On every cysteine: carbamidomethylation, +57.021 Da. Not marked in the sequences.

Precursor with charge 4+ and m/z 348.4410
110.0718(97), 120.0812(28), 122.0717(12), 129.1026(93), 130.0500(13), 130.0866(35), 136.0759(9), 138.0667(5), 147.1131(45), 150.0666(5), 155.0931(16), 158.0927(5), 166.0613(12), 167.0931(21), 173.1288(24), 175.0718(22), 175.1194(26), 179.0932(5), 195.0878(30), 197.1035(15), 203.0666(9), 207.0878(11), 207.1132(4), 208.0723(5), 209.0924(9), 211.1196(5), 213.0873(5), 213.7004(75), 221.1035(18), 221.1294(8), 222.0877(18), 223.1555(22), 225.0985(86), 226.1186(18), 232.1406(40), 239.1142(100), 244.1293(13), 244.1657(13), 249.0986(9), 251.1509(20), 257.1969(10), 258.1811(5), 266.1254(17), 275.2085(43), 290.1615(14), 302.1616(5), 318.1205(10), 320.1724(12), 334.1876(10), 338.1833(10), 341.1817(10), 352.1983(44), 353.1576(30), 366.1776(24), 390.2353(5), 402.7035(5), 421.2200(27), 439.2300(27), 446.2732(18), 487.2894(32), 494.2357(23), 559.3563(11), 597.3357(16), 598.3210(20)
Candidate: THLSLSHQPDKK (firm)
Modified residues: none
Formula: C60H99N19O19
Precursor error: -1.1 ppm
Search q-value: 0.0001
Organism: Homo sapiens
Observed mass: 1389.735 Da
Fragment assignments: y(1) at 147.1131 | y(2) at 275.2085 | y(3) at 390.2353 | y(4) at 487.2894 | b(2) at 239.1142 | b(3) at 352.1983 | b(4) at 439.2300 | b(8)^3 at 302.1616 | y(1)-H2O at 129.1026 | y(1)-NH3 at 130.0866 | y(2)-H2O at 257.1969 | y(2)-NH3 at 258.1811 | y(5)-H2O at 597.3357 | y(5)-NH3 at 598.3210 | b(2)-H2O at 221.1035 | b(3)-H2O at 334.1876 | b(4)-H2O at 421.2200 | a(2) at 211.1196 | internal HLS-H2O at 320.1724 | internal HLS at 338.1833 | internal PDK at 341.1817 | internal SHQ at 353.1576 | imm(H) at 110.0718

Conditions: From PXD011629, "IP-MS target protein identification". Proteolytic enzyme: trypsin. Fragmentation = HCD.